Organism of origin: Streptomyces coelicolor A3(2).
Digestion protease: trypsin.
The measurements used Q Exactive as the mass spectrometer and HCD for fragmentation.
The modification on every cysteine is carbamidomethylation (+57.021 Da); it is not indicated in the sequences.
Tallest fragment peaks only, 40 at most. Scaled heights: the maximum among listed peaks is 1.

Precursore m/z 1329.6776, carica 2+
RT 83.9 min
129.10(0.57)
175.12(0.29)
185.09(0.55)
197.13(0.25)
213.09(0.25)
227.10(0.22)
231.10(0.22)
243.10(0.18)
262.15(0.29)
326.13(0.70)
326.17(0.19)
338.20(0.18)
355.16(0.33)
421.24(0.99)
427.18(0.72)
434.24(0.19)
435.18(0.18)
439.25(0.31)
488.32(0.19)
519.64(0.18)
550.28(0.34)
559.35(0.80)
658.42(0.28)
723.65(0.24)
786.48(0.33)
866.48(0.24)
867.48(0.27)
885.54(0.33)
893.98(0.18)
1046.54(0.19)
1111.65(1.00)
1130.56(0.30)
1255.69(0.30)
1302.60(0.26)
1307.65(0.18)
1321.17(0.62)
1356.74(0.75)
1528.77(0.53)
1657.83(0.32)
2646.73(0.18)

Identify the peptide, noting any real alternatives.
#1 (-17.03)-QIITEFGTKEGDTGSPEVQVALLSR	0.99

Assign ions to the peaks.
175.12 -> y1 | 185.09 -> SP internal | 197.13 -> a2 | 213.09 -> TE-H2O internal | 227.10 -> PE internal | 231.10 -> TE internal | 262.15 -> y2 | 326.17 -> PEV internal | 338.20 -> b3 | 421.24 -> b4-H2O | 434.24 -> FGTK internal | 439.25 -> b4 | 488.32 -> y4 | 550.28 -> b5-H2O | 559.35 -> y5 | 658.42 -> y6 | 786.48 -> y7 | 885.54 -> y8 | 1111.65 -> y10 | 1130.56 -> b10 | 1255.69 -> y12 | 1302.60 -> b12 | 1321.17 -> prec-NH3++ | 1356.74 -> y13 | 1528.77 -> y15 | 1657.83 -> y16

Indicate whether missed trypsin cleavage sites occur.
1 altogether: after K9.

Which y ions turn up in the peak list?
y1, y2, y4, y5, y6, y7, y8, y10, y12, y13, y15 and y16.